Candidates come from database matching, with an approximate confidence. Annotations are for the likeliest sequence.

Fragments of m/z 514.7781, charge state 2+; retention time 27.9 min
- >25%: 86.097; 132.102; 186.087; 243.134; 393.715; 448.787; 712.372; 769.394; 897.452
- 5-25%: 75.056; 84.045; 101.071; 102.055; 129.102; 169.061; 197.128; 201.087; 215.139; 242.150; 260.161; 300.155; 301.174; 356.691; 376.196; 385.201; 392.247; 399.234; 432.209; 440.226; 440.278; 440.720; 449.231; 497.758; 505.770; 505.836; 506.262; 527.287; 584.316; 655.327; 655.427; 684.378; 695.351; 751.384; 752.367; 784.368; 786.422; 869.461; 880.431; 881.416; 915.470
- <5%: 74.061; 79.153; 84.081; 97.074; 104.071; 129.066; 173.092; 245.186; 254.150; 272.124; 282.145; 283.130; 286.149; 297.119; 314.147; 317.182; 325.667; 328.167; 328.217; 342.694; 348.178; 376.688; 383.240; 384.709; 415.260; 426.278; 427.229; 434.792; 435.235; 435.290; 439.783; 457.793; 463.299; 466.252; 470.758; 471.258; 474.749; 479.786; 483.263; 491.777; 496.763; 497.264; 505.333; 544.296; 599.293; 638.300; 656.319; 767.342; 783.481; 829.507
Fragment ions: 132.102 [y_1 +L], 260.161 [y_2 +Q], 317.182 [y_3 +G], 786.422 [y_7], 393.715 [y_7^2], 915.470 [y_8 +E], 243.134 [b_2 +LE], 399.234 [b_3 +R], 584.316 [b_5 +QG], 712.372 [b_6 +Q], 356.691 [b_6^2], 769.394 [b_7 +G], 385.201 [b_7^2], 897.452 [b_8 +Q], 449.231 [b_8^2], 242.150 [y_2-18], 300.155 [y_3-17], 427.229 [y_4-18], 695.351 [b_6-17], 348.178 [b_6-17^2], 751.384 [b_7-18], 752.367 [b_7-17], 376.196 [b_7-18^2], 376.688 [b_7-17^2], 880.431 [b_8-17], 440.226 [b_8-18^2], 440.720 [b_8-17^2], 215.139 [a_2], 684.378 [a_6], 869.461 [a_8], 505.770 [parent-18^2], 506.262 [parent-17^2], 186.087 [int. QG], 286.149 [int. ER], 314.147 [int. QGQ], 84.045 [imm. E-18], 86.097 [imm. L/I], 101.071 [imm. Q], 102.055 [imm. E]
Possible identities:
1. LERQGQGQL (99%)
Explained intensity: 73%
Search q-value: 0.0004
Organism: Homo sapiens
Measured neutral mass: 1027.542 Da
Stretches of unproven order: Q4-G5

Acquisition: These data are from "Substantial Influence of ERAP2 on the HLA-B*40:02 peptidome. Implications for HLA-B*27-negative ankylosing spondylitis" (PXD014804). The sample was taken from Homo sapiens. The sample: strain: HMy2.C1R transfected with HLA-B*40:02; material: B lymphoblastoid cells; extract: HLA class I-bound peptides (W6/32 immunoaffinity, acid elution). The peptides were analyzed without enzymatic digestion. Spectra from Q Exactive, fragmentation method HCD.